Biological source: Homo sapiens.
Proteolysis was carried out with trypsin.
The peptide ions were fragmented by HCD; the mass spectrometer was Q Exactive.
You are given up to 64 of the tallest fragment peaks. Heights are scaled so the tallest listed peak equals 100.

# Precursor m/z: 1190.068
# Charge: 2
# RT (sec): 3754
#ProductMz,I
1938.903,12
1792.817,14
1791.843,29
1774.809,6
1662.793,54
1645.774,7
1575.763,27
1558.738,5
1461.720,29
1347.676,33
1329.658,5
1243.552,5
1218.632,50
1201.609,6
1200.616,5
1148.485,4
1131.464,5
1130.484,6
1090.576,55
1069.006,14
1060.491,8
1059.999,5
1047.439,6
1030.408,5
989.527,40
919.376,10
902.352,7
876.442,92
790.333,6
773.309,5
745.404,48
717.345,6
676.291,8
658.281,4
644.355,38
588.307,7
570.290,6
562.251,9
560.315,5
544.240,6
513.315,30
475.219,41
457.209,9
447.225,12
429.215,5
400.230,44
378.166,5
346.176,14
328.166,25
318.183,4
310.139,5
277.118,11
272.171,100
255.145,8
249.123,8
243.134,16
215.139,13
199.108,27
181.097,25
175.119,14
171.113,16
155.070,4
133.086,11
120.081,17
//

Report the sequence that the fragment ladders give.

The neutral mass calculated from the precursor m/z 1190.068 and charge 2+ is 2378.121 Da.

Beginning at water plus a proton (19.018), read the y ions from the C-terminus:
y1 175.119: +156.101 = R
y2 272.171: +97.052 = P
y3 400.230: +128.059 = Q
y4 513.315: +113.085 = L/I
y5 644.355: +131.040 = M
y6 745.404: +101.049 = T
y7 876.442: +131.038 = M
y8 989.527: +113.085 = L/I
y9 1090.576: +101.049 = T
y10 1218.632: +128.056 = Q
y11 1347.676: +129.044 = E
y12 1461.720: +114.044 = N
y13 1575.763: +114.043 = N
y14 1662.793: +87.030 = S
y15 1791.843: +129.050 = E
y16 1938.903: +147.060 = F
The gap from the last y ion to the whole peptide (MH+) is 440.23, which corresponds to an open gap

The b ladder begins at 1.007 (a proton) and is read from the N-terminus:
b2 243.134: +242.127 = perhaps E + L/I, or K + N (order unknown)
b 588.307: +345.173 = an open gap
b 717.345: +129.038 = E

Joining the ladders at b 243.134 and y 1938.903: 198.10 = perhaps P + T (order unknown)

Putting the steps together: (242.127 Da)(198.10 Da)FESNNEQTLMTMLQPR. This is not a full sequence. Read L as L or I.

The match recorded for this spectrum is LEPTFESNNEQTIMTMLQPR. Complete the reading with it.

242.127 = LE (calculated 242.127)
198.10 = PT (calculated 198.100)
The peptide's calculated mass is 2378.125 Da.

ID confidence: very high, 99%
Assignments:
y1 175.119
y2 272.171
y3 400.230
y4 513.315
y5 644.355
y6 745.404
y7 876.442
y8 989.527
y9 1090.576
y10 1218.632
y11 1347.676
y12 1461.720
y13 1575.763
y14 1662.793
y15 1791.843
y16 1938.903
y18(2+) 1069.006
b2 243.134
b5 588.307
b6 717.345
y2-NH3 255.145
y10-H2O 1200.616
y10-NH3 1201.609
y11-H2O 1329.658
y13-NH3 1558.738
y14-NH3 1645.774
y15-NH3 1774.809
y18-H2O(2+) 1059.999
y18-NH3(2+) 1060.491
b5-H2O 570.290
a2 215.139
int(PT-CO) 171.113
int(PT-H2O) 181.097
int(PT) 199.108
int(TF) 249.123
int(FE) 277.118
int(PTF-H2O) 328.166
int(PTF) 346.176
int(TFE) 378.166
int(TIMT) 447.225
int(EPTF) 475.219
int(PTFES) 562.251
int(PTFESN) 676.291
imm. F 120.081